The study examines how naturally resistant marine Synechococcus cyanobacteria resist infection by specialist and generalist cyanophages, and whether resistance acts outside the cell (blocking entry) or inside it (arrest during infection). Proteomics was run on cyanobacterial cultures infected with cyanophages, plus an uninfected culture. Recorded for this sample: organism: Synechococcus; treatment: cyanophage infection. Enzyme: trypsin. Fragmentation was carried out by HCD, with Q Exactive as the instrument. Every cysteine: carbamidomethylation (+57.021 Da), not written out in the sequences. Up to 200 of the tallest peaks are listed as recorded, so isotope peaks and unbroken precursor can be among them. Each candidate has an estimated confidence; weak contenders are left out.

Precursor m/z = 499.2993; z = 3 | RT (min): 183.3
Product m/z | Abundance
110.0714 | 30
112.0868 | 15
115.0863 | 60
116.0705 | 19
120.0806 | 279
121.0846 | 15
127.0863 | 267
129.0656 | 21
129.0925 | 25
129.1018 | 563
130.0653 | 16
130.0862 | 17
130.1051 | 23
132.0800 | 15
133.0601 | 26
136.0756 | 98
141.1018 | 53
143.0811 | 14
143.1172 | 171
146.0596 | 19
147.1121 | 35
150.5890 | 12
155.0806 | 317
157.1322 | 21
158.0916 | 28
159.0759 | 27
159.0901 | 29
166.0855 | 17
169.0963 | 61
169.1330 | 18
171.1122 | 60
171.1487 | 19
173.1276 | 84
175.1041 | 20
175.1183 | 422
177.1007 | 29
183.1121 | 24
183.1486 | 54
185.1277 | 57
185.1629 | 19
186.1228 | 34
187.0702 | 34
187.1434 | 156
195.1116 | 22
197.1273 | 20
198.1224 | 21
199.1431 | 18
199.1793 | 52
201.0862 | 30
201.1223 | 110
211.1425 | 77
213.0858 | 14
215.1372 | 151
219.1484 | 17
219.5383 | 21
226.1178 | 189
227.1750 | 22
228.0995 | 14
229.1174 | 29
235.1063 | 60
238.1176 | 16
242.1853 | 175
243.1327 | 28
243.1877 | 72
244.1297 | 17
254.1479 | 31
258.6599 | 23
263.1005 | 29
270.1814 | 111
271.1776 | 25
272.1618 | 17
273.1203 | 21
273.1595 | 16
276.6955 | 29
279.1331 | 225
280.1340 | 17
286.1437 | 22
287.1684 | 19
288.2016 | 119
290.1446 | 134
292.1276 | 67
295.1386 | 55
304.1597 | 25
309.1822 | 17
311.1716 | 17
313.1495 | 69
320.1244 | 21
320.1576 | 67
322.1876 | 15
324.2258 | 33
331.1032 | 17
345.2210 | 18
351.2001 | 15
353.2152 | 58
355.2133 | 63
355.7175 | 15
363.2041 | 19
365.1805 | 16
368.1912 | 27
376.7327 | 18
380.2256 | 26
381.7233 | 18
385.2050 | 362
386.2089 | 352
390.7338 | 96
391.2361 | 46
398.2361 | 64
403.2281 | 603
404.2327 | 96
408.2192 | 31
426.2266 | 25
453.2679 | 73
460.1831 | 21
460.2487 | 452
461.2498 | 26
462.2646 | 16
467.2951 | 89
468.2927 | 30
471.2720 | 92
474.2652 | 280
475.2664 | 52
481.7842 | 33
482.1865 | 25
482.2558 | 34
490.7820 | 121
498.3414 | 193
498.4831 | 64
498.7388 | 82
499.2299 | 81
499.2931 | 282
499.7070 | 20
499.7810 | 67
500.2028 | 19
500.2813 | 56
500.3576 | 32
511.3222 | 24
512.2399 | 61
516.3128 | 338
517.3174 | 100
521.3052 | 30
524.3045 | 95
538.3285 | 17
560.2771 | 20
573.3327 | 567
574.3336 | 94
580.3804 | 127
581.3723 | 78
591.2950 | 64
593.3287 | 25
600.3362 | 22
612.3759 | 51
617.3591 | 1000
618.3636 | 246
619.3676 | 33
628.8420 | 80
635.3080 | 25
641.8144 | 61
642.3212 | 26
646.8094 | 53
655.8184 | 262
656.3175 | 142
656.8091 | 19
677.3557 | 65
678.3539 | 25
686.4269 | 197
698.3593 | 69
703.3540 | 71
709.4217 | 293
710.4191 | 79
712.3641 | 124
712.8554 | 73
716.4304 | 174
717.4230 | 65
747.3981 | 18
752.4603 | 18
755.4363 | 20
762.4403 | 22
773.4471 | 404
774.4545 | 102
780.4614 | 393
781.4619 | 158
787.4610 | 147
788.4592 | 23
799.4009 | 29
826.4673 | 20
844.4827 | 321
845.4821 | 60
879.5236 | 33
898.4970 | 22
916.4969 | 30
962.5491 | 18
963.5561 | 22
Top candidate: AGKPLLEAVTLIDR [99%]
Molecular formula: C67H118N18O20
Intensity explained: 34%
Peak identities:
112.0868 → R-NH3 immonium
120.0806 → b3-H2O 2+
129.0656 → b2
158.0916 → y1-NH3
169.0963 → b4-NH3 2+
175.1183 → y1
254.1479 → AVT-H2O internal
258.6599 → y4 2+
272.1618 → AVT internal
273.1203 → y2-NH3
290.1446 → y2
309.1822 → y5 2+
324.2258 → PLL internal
355.2133 → b7 2+
355.7175 → b7 2+ iso1
381.7233 → b8-H2O 2+
390.7338 → b8 2+
391.2361 → b8 2+ iso1
403.2281 → y3
404.2327 → y3 iso1
453.2679 → PLLE internal
467.2951 → b5
481.7842 → b10-H2O 2+
516.3128 → y4
517.3174 → y4 iso1
524.3045 → PLLEA internal
538.3285 → b11-H2O 2+
580.3804 → b6
600.3362 → y5-NH3
617.3591 → y5
618.3636 → y5 iso1
619.3676 → y5 iso2
709.4217 → b7
710.4191 → b7 iso1
716.4304 → y6
752.4603 → a8
762.4403 → b8-H2O
780.4614 → b8
781.4619 → b8 iso1
787.4610 → y7
788.4592 → y7 iso1
879.5236 → b9
898.4970 → y8-H2O
916.4969 → y8
963.5561 → b10-NH3